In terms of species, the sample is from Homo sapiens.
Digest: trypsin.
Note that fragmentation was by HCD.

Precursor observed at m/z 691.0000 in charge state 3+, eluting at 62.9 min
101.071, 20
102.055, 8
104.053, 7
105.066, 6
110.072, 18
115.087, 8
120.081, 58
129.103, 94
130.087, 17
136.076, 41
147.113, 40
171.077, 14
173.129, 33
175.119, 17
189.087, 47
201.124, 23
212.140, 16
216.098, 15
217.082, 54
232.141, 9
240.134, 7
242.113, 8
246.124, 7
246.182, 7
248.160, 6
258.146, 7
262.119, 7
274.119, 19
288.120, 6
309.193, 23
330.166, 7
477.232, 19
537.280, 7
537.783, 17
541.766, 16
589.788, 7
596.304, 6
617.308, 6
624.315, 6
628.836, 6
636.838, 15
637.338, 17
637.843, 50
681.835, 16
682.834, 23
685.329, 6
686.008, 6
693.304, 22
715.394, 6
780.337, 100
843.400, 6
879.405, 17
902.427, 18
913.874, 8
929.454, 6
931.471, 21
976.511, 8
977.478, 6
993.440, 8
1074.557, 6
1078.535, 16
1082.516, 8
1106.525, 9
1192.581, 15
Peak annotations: 147.113 -> y1 +K | 477.232 -> y5 | 693.304 -> y7 +SE | 780.337 -> y8 +S | 879.405 -> y9 +V | 993.440 -> y10 +N | 217.082 -> b2 +SE | 288.120 -> b3 +A | 715.394 -> b7 | 931.471 -> b9 +SE | 1078.535 -> b10 +F | 1192.581 -> b11 +N | 129.103 -> y1-18 | 130.087 -> y1-17 | 258.146 -> y2-18 | 189.087 -> a2 | 685.329 -> precursor-17^3+ | 173.129 -> SL-28 internal | 201.124 -> SL internal | 262.119 -> FN internal | 102.055 -> Imm-E | 120.081 -> Imm-F
Peptide matches:
1. SEASLKVSEFNVSSEGSGEK | 99%
Modifications: none
Calculated monoisotopic mass: 2069.9753 Da
Bond coverage: 10 of 19
Source protein: U3 small nucleolar RNA-associated protein 14 homolog A (UTP14A, Q9BVJ6)
Organism: Homo sapiens
Precursor neutral mass: 2069.978 Da
Order not fixed by the main ion series: S1-E2, S4-V7, S8-E9, S14-E15, G16-E19